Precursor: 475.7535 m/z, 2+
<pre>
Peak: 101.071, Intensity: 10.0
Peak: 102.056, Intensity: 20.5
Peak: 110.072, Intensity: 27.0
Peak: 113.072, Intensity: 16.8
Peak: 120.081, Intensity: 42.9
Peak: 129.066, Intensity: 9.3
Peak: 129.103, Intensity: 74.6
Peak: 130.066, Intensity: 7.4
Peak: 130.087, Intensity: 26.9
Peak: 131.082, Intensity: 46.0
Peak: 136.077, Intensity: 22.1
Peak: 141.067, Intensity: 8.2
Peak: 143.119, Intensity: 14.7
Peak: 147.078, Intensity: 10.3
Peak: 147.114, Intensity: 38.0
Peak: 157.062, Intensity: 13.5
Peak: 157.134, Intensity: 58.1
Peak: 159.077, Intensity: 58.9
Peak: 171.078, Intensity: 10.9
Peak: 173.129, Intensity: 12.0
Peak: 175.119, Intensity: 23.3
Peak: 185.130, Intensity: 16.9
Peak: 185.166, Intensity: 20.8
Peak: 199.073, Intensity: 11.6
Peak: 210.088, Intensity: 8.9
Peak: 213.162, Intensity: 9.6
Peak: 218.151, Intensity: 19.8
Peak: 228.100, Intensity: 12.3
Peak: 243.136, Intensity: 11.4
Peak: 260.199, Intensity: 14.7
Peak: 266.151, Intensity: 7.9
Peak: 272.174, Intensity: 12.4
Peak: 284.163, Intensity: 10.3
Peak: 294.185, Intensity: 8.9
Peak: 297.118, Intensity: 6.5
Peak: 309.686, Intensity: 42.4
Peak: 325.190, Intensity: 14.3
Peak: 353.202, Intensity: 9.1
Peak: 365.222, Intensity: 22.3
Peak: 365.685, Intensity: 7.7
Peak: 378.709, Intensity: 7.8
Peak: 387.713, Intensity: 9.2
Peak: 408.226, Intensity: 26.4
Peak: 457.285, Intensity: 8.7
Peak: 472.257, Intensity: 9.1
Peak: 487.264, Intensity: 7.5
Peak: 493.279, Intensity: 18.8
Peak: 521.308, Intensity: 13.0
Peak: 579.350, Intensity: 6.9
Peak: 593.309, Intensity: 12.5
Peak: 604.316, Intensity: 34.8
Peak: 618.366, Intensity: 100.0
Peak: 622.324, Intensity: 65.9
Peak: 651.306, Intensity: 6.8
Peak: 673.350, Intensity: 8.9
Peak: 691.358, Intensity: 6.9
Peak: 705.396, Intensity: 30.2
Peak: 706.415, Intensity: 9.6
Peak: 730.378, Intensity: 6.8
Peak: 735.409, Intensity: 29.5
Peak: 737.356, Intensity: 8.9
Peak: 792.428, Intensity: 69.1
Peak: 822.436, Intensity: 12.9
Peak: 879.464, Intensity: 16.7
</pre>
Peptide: ASSSPLNFK
Posterior probability: 99%
Mods: none
Elemental formula: C42H67N11O14
Error: +5.8 ppm
Intensity explained: 49%
Cleavages seen: 8 of 8
Source protein: Chromosome partitioning protein ParB (C3Y92_02315, A0A4P6HGQ4)
Interpreted peaks:
120.081 imm F
129.103 y1-H2O
130.087 y1-NH3
131.082 a2
141.067 b2-H2O
147.114 y1
159.077 b2
228.100 b3-H2O
294.185 y2
309.686 y5^2+
325.190 internal PLN
353.202 y6^2+
387.713 y7-H2O^2+
408.226 y3
472.257 internal PLNF
521.308 y4
618.366 y5
705.396 y6
792.428 y7
879.464 y8
Likely co-fragmented peptide: ESIEQFAK/2 at m/z 476.25, with y2 218.151, y3 365.222, y4 493.279, y5 622.324, y6 735.409, y7 822.436

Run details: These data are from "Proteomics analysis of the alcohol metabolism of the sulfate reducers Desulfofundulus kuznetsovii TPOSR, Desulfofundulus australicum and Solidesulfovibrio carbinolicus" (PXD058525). Sample conditions: material: cells; genotype: wild type; treatment: electron donor: methanol; dose: 20 mM; medium: sulfate basal medium with cobalt and vitamin B12; time: mid-exponential phase. Cleavage enzyme: trypsin. Data were collected with HCD fragmentation on Orbitrap Exploris 480.